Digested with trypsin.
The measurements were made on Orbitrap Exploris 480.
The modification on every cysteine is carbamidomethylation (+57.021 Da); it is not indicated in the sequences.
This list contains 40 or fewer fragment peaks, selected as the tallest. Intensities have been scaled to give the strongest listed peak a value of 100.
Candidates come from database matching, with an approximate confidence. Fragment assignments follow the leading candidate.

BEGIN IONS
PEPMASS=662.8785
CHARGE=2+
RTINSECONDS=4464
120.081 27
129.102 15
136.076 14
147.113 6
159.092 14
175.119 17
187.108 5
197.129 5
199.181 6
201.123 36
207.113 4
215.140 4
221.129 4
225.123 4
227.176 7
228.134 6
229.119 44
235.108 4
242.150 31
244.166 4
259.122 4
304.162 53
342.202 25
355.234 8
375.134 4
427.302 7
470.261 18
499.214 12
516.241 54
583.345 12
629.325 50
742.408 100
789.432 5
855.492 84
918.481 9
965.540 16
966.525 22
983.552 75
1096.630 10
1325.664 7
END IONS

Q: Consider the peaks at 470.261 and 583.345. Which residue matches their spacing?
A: The interval measures 113.084 and matches leucine or isoleucine (L/I), residue mass 113.084.

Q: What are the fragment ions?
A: y1 +R 175.119, y2 +E 304.162, y4 +PD 516.241, y5 +L 629.325, y6 +L 742.408, y7 +I 855.492, y8 +Q 983.552, y9 +I 1096.630, b2 +DL 229.119, b3 +I 342.202, b4 +Q 470.261, b5 +I 583.345, y4-NH3 499.214, y8-H2O 965.540, y8-NH3 966.525, a2 201.123, int(LI-CO) 199.181, int(LI) 227.176, int(IQ) 242.150, int(LIQ) 355.234

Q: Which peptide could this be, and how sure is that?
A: DLIQILLPDER (99%)